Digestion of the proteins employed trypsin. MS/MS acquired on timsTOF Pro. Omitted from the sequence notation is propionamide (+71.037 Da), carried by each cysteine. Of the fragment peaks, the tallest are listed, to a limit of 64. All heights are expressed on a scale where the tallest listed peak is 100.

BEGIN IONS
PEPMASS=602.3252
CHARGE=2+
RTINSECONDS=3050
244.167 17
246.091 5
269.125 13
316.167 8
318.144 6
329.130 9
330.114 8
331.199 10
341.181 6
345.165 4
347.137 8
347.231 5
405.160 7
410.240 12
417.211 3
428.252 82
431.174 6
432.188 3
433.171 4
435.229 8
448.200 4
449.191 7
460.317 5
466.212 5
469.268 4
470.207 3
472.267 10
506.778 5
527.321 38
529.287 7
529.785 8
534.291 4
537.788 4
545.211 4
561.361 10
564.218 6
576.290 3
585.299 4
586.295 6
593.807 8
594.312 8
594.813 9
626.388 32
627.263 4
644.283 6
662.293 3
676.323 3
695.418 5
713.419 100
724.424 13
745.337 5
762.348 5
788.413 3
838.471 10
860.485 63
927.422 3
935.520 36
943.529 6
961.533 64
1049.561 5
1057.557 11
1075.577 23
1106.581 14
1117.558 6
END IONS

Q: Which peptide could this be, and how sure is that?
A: PGNPNYTLSLK (confident)

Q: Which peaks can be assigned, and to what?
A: 347.23 y3, 460.32 y4, 561.36 y5, 724.42 y6, 838.47 y7, 935.52 y8, 1049.56 y9, 1106.58 y10, 269.13 b3, 927.42 b9-NH3, 593.81 prec-NH3++, 594.31 prec-NH3++ iso1, 594.81 prec-NH3++ iso2

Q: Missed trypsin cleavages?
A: No missed sites.